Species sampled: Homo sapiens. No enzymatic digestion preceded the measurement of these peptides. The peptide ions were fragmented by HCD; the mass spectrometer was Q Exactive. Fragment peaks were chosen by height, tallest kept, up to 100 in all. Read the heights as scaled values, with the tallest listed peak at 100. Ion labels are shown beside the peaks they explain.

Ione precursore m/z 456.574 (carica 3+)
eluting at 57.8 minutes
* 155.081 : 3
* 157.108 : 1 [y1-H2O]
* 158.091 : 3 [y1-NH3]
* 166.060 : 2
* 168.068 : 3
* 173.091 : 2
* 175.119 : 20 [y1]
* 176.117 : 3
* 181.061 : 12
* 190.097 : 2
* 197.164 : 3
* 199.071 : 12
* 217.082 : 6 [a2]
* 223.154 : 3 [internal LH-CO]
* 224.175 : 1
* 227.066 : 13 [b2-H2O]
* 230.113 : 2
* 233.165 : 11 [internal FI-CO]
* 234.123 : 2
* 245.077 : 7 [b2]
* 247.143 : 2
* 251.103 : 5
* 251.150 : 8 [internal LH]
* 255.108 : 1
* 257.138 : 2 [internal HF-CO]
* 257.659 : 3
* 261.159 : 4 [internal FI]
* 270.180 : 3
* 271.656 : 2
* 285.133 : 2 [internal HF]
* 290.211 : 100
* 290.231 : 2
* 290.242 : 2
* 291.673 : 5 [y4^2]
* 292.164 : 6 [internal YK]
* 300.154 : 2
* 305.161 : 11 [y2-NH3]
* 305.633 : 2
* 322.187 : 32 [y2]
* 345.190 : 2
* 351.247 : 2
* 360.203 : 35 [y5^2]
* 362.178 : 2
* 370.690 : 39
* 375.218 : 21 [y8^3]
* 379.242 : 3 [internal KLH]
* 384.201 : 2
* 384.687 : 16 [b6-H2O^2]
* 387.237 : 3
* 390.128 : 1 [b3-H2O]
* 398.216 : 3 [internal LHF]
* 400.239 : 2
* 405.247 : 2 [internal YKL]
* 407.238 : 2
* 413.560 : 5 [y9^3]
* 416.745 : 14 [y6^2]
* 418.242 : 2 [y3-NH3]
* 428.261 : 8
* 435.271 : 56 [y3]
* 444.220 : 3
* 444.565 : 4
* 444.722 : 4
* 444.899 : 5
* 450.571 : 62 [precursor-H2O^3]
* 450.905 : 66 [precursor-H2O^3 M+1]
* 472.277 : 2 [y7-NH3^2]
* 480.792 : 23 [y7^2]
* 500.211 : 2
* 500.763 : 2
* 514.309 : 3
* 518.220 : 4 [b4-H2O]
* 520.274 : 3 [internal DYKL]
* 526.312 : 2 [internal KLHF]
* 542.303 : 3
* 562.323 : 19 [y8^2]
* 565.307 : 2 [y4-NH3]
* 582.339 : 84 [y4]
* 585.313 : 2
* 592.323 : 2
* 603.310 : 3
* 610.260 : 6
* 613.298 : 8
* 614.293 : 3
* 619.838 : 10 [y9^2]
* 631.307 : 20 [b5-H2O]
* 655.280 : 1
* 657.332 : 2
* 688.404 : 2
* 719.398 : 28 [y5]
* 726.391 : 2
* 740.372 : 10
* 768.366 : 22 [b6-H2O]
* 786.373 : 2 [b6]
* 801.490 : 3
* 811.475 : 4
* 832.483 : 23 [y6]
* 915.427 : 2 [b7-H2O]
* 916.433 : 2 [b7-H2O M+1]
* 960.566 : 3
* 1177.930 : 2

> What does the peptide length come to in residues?
10 residues in total.

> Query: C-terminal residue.
Arginine, symbol R.

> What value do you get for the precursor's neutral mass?
From (m/z − 1.00728) × 3 we get 1366.700 Da.

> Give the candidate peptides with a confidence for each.
EDYKLHFIFR, confident, 99%